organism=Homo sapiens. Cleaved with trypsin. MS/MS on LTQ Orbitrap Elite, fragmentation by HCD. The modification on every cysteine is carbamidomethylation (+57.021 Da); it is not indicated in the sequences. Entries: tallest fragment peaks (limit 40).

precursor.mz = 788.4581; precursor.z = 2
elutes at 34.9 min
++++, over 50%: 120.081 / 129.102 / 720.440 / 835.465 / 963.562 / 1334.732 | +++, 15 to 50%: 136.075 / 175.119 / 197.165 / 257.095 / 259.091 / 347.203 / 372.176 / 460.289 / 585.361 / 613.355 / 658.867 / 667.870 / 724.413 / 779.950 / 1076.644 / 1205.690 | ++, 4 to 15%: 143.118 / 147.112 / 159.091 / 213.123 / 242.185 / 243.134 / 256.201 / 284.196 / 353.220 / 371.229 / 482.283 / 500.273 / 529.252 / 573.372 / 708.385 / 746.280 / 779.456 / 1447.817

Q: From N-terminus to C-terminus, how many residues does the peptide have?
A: Its length is 13 residues.

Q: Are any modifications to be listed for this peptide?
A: No modification to report.

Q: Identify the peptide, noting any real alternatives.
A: KIEEIKDFLLTAR
Match probability: 0.99

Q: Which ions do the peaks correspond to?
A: 120.081 is F immonium; 175.119 is y1; 242.185 is b2; 243.134 is internal IE; 259.091 is internal EE; 347.203 is y3; 353.220 is b3-H2O; 371.229 is b3; 372.176 is internal IEE; 460.289 is y4; 482.283 is y8++; 500.273 is b4; 573.372 is y5; 585.361 is a5; 613.355 is b5; 658.867 is y11-H2O++; 667.870 is y11++; 720.440 is y6; 724.413 is y12++; 779.456 is prec-H2O++; 779.950 is prec-NH3++; 835.465 is y7; 963.562 is y8; 1076.644 is y9; 1205.690 is y10; 1334.732 is y11; 1447.817 is y12

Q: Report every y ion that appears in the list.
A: y1, y3, y4, y5, y6, y7, y8, y9, y10, y11 and y12.